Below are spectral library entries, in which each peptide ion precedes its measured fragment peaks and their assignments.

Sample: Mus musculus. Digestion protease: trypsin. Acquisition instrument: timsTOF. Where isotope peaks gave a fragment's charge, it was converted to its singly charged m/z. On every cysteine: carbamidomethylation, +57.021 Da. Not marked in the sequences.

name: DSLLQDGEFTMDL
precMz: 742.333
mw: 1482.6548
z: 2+
moz: [104.053,110.072,112.051,120.081,126.055,129.066,129.102,130.050,130.065,130.086,132.102,133.043,136.076,141.102,143.118,152.057,155.082,157.097,157.134,159.092,166.086,169.097,171.112,173.129,175.071,175.120,182.081,183.113,185.056,185.092,185.128,186.088,187.072,187.108,187.144,197.128,199.181,200.139,201.070,201.087,201.124,203.067,205.100,211.144,212.090,214.155,215.140,219.079,221.128,226.118,227.066,227.175,228.134,229.119,229.155,231.114,233.096,233.165,242.150,243.133,244.093,247.075,247.129,249.123,263.139,298.141,302.098,316.151,326.172,334.139,348.123,357.179,378.170,385.135,413.127,429.236,430.157,449.167,482.204,495.190,514.195,532.205,543.241,550.214,553.299,557.295,626.293,643.234,660.264,661.253,663.243,672.315,732.447,739.371,840.372,858.384,996.475,1005.456,1088.487,1121.625]
I: [38,13,4,76,6,4,16,4,6,4,52,5,20,7,9,11,3,12,4,14,7,3,6,6,7,4,3,10,5,3,5,6,8,14,5,7,10,3,4,3,50,19,25,5,13,4,8,7,7,8,3,9,5,19,7,10,17,9,17,4,14,40,90,16,11,100,11,69,4,7,22,11,13,3,7,26,13,7,5,15,4,7,4,6,3,8,3,9,6,5,3,4,6,6,6,11,3,3,6,3]
ion: ["immonium M",null,null,"immonium F",null,null,null,null,null,null,"y1",null,null,null,null,null,null,null,null,null,null,null,null,"int SL-CO","a2",null,null,"int SL-H2O","b2-H2O",null,null,null,"int GE",null,null,null,"int LL-CO",null,null,null,"int SL","b2","int TM-CO",null,null,"int LQ-CO",null,"int MD-CO","int FT-CO",null,null,"int LL",null,"y2-H2O",null,"int FT-H2O","int TM",null,"int LQ",null,"int QD","int MD","y2","int FT",null,"b3-H2O","int DGE","b3",null,"int GEF","int TMD","int LQD","y3",null,null,"b4","int QDGE","int DGEF",null,"int FTMD",null,null,null,null,null,"b5","y5",null,null,null,null,"b6",null,null,"b8-H2O","b8",null,"b9","b10-H2O",null]
Confidence in the match: very strong, 99%

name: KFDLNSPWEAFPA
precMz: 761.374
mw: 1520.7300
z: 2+
moz: [159.077,159.092,169.097,171.113,173.129,181.097,182.081,183.113,183.149,185.165,187.108,187.143,197.128,199.108,199.180,201.123,212.103,213.087,215.139,216.098,216.134,226.118,227.175,228.134,229.155,230.113,233.148,235.108,240.135,242.150,243.134,244.130,245.130,246.127,249.099,255.145,272.161,274.123,282.144,284.141,299.173,309.156,327.166,334.176,343.199,345.177,370.172,375.225,381.214,413.180,416.250,440.252,456.746,458.262,482.263,483.254,484.215,504.280,540.303,572.278,578.275,596.343,601.293,603.294,614.275,631.292,643.257,659.374,687.356,688.319,695.405,705.354,790.334,834.436,881.388,896.414,905.561,912.499,960.470,962.571,988.485,1059.596,1077.591,1099.513,1117.531,1160.570,1170.552,1171.540,1188.569,1233.687,1307.640,1317.635,1318.625,1320.719,1335.638]
I: [2,6,4,3,23,2,1,2,1,2,100,2,1,2,3,12,1,2,4,1,1,6,2,2,2,3,3,2,1,2,3,2,2,14,1,3,2,4,4,2,1,1,10,6,1,4,3,1,2,4,1,5,2,6,2,4,4,1,3,1,1,6,2,1,1,2,2,1,2,1,2,6,2,1,3,2,4,4,1,5,6,2,20,3,9,2,5,3,25,3,3,3,5,11,29]
ion: [null,"immonium W","y2-H2O",null,null,null,null,null,null,null,"y2",null,null,null,null,null,null,null,null,null,null,null,null,"int LN",null,null,null,null,null,null,null,null,"int FP",null,null,null,null,null,null,"int PW",null,null,null,"y3",null,null,null,null,null,"int PWE",null,null,null,null,null,null,null,"b4",null,null,null,null,"b5-NH3",null,null,"int PWEAF",null,null,null,null,null,"b6",null,null,null,null,null,null,null,null,"b8",null,null,"b9-H2O","b9","a10","b10-H2O","b10-NH3","b10",null,"a11","b11-H2O",null,null,"b11"]
Confidence in the match: very strong, 98%